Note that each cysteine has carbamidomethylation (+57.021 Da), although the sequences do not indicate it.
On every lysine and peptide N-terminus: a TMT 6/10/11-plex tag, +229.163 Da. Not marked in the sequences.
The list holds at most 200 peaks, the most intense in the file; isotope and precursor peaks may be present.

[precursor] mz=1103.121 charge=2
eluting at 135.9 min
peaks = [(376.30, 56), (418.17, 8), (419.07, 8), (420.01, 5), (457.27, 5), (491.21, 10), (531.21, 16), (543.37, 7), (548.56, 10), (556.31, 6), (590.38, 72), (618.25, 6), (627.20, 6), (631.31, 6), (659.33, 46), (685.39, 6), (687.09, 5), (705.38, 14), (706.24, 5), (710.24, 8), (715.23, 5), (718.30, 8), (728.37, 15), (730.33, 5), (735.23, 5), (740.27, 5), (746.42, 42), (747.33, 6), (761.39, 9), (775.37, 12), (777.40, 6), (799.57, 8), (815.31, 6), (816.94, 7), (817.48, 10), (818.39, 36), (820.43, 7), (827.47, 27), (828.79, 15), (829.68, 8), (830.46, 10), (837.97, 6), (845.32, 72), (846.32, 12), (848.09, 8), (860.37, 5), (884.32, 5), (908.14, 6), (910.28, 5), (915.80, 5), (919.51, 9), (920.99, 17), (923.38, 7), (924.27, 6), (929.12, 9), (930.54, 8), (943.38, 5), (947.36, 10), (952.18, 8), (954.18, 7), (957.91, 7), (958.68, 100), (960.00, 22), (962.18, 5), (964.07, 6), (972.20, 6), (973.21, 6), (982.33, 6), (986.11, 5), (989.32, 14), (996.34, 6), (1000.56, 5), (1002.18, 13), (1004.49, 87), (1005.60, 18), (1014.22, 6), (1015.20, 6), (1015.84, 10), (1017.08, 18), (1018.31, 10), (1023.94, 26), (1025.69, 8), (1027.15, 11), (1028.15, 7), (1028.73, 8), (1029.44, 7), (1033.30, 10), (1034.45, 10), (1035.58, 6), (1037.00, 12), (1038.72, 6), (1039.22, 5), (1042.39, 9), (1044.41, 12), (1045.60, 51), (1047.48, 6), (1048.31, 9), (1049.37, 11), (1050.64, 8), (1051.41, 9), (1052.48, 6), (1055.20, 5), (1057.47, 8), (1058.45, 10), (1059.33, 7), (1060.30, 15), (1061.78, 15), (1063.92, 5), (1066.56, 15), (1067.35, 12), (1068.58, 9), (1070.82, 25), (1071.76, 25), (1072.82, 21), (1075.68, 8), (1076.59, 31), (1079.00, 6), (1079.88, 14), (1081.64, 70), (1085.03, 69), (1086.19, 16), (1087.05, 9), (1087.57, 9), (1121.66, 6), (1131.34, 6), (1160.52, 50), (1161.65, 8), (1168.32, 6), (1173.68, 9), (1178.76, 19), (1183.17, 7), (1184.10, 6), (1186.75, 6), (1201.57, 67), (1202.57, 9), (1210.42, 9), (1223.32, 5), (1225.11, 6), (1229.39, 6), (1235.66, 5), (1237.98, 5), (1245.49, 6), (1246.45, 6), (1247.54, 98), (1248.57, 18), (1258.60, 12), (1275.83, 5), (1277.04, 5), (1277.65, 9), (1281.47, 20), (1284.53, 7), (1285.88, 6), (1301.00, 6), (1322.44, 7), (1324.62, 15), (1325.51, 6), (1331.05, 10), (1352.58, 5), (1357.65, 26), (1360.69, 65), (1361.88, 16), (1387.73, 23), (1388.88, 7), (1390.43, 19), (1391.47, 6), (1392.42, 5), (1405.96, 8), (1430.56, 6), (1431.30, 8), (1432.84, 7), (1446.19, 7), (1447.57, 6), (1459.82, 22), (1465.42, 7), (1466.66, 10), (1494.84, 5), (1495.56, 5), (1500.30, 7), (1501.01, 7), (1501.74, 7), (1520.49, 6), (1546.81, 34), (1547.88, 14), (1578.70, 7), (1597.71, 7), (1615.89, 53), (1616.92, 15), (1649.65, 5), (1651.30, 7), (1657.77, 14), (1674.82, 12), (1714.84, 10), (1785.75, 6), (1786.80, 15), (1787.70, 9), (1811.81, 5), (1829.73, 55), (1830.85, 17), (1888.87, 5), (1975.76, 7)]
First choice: STLQSVISGVGELDVDK
Conf.: confident
Mods: only the fixed ones
Intensity explained: 48%
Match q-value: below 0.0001
From protein: Centrosomal protein of 41 kDa (Cep41, Q99NF3)
Position in protein: 137-153
Peak identities:
376.30 y1
491.21 y2
590.38 y3
705.38 y4
818.39 y5
947.36 y6
1004.49 y7
1160.52 y9
1247.54 y10
1360.69 y11
1459.82 y12
1546.81 y13
1674.82 y14
1888.87 y16
418.17 b2
531.21 b3
659.33 b4
746.42 b5
845.32 b6
958.68 b7
1045.60 b8
1201.57 b10
1258.60 b11
1387.73 b12
1615.89 b14
1714.84 b15
1829.73 b16
728.37 b5-H2O
827.47 b6-H2O
1811.81 b16-H2O
631.31 a4
718.30 a5
817.48 a6
930.54 a7 or y6-NH3
706.24 y4 isotope
747.33 b5 isotope
846.32 b6 isotope
1005.60 y7 isotope
1161.65 y9 isotope
1202.57 b10 isotope
1248.57 y10 isotope
1361.88 y11 isotope
1388.88 b12 isotope
1547.88 y13 isotope
1616.92 b14 isotope
1830.85 b16 isotope

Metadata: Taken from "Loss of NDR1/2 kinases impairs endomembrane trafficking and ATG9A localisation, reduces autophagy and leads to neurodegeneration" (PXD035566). Organism of origin: Mus musculus. Sample details: strain: C57BL/6J background; material: hippocampus; time: postnatal day 20; extract: total proteome (phospho-enrichment flow-through), high-pH reversed-phase fraction; tmt mix: 5 control and 5 Ndr1/2 double knockout hippocampi; fraction: high-pH fraction 4. Enzyme used for proteolysis: trypsin. These are CID spectra acquired on Orbitrap Eclipse. Fragment masses are of low resolution, good to about 0.5 m/z.